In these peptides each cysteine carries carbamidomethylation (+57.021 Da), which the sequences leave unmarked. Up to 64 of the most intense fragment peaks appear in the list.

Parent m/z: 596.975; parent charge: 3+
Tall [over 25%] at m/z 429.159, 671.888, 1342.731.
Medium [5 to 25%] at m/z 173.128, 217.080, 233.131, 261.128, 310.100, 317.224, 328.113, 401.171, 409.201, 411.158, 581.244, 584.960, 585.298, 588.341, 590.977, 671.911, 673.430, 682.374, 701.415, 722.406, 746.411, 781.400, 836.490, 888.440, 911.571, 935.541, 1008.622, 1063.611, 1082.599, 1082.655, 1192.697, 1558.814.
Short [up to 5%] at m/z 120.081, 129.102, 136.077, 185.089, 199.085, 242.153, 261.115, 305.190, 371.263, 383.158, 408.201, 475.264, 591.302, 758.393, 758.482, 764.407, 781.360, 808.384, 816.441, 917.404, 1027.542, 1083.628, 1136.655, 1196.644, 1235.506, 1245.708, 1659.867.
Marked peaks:
y3 317.224
y6 673.430
y7 836.490
y8 935.541
y10 1245.708
y11 1342.731
y12 2+ 722.406
y13 1558.814
y14 1659.867
y1-H2O 129.102
b3-H2O 328.113
b4-H2O 429.159
prec-H2O 3+ 590.977
prec-NH3 3+ 591.302
immonium F 120.081
immonium Y 136.077
Plausible peptides: {"ETDTPYFVYLKDGLK": "99%"}
Molecular formula: C84H125N17O26
Calculated mass: 1787.8982 Da
Protein: Translationally controlled tumor-associated (D915_011226, A0A2H1BU68)
Protein's organism: Fasciola hepatica
Residues the ladder does not order: Y6-F7, L10-D12, G13-K15

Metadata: The sample material stems from Fasciola hepatica. Experimental condition: material: extracellular vesicles from excretory-secretory products; time: adult stage, 5 h culture; extract: gravity flow dialysis isolation. Proteolysis was carried out with trypsin.